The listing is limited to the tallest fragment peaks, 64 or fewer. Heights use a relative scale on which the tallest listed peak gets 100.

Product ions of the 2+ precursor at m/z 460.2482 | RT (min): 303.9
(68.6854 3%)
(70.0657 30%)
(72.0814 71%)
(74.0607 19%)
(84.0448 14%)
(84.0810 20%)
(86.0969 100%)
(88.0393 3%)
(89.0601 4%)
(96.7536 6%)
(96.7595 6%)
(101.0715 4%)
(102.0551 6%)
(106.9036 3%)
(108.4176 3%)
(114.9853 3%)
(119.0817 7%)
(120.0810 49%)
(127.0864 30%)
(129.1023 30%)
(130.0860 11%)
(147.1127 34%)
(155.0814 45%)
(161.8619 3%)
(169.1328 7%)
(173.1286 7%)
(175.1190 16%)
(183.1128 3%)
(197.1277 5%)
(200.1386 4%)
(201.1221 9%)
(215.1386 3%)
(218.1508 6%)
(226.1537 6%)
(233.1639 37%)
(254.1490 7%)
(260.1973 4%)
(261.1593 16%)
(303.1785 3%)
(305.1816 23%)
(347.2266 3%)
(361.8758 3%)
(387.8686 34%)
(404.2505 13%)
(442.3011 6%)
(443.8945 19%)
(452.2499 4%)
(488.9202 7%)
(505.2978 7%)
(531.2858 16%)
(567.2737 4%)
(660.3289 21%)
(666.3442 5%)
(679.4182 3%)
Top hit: GPVVDFTGK [99%]
Molecular formula: C42H66N10O13
Assignments: 147.1127 y_1 | 305.1816 y_3 | 452.2499 y_4 | 567.2737 y_5 | 666.3442 y_6 | 155.0814 b_2 | 254.1490 b_3 | 129.1023 y_1-H2O | 130.0860 y_1-NH3 | 127.0864 a_2 | 226.1537 a_3 | 70.0657 P immonium | 72.0814 V immonium | 74.0607 T immonium | 84.0810 K-NH3 immonium | 88.0393 D immonium | 120.0810 F immonium

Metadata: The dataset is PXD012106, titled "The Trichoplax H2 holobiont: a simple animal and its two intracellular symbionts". Taxonomy: Trichoplax sp. H2. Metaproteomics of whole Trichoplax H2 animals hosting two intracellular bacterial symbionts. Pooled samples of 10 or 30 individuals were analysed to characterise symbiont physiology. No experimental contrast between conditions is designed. Sample conditions: material: whole animals. enzyme=trypsin. The instrument was Q Exactive, and the fragmentation method was HCD.